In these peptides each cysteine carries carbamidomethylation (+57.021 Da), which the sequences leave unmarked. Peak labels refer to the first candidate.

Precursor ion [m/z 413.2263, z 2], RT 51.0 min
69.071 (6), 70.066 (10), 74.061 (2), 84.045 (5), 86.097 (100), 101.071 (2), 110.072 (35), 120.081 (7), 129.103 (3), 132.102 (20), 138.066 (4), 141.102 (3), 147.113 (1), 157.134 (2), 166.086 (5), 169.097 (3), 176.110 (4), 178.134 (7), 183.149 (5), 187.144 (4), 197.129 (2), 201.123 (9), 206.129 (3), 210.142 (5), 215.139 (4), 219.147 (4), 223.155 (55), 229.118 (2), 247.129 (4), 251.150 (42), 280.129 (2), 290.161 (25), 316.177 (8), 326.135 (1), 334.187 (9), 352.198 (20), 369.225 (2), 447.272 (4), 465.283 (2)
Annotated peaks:
132.102,y1
247.129,y2
251.150,b2
352.198,b3
465.283,b4
229.118,y2-H2O
334.187,b3-H2O
447.272,b4-H2O
223.155,a2
187.144,int. IT-CO
197.129,int. IT-H2O
215.139,int. IT
74.061,immonium T
86.097,immonium L/I
110.072,immonium H
Shortlist: {"HITINDL": "95%"}
Modified residues: none | Molecular formula: C36H60N10O12 | Precursor error: -1.4 ppm | Backbone bonds with an ion: 5 of 6 | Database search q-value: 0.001

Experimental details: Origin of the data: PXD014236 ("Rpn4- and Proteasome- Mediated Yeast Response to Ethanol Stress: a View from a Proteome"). The biological source of the sample is Saccharomyces cerevisiae. The sample: medium: YPD. Protease: trypsin. Analysis was carried out on Q Exactive HF.